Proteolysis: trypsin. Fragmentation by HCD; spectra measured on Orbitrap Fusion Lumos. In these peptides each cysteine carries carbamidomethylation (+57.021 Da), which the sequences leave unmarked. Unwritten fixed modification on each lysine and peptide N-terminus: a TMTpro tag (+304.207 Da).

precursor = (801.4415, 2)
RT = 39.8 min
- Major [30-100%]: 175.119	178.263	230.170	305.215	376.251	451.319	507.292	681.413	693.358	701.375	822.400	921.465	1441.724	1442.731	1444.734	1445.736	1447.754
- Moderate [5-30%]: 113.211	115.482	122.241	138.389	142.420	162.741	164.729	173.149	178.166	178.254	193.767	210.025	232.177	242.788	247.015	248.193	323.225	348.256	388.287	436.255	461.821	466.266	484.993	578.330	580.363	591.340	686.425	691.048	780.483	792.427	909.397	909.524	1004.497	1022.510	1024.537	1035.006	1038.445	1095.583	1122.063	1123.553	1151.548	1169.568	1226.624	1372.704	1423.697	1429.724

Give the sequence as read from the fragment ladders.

The precursor is at m/z 801.4415, its charge is 2+, and its neutral mass is 1600.868 Da.

With water plus a proton (19.018) as the starting point, the y ladder from the C-terminus reads:
y1 451.319: +432.301 = K(+304.21)
y2 580.363: +129.044 = E
y3 681.413: +101.050 = T
y4 780.483: +99.070 = V
y5 909.524: +129.041 = E
y6 1024.537: +115.013 = D
y7 1095.583: +71.046 = A
y8 1226.624: +131.041 = M
Delta (MH+ - last y): 375.25 = A with the terminal +304.21

Reading the b ions from the N-terminus, with a proton (1.007) as the start:
b1 376.251: +375.244 = A with the terminal +304.21
b2 507.292: +131.041 = M
b3 578.330: +71.038 = A
b4 693.358: +115.028 = D
b5 822.400: +129.042 = E
b6 921.465: +99.065 = V
b7 1022.510: +101.045 = T
b8 1151.548: +129.038 = E
How far from the last b ion to MH+ minus water? 432.32 = K(+304.21)

The peptide AMADEVTEK is the match, with a theoretical mass of 1600.863 Da.

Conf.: 99%
Fragment ions: 451.319 -> y1 | 580.363 -> y2 | 681.413 -> y3 | 780.483 -> y4 | 909.524 -> y5 | 1024.537 -> y6 | 1095.583 -> y7 | 1226.624 -> y8 | 376.251 -> b1 | 507.292 -> b2 | 578.330 -> b3 | 693.358 -> b4 | 822.400 -> b5 | 921.465 -> b6 | 1022.510 -> b7 | 1151.548 -> b8 | 1004.497 -> b7-H2O | 348.256 -> a1 | 792.427 -> prec-H2O^2 | 305.215 -> whole tag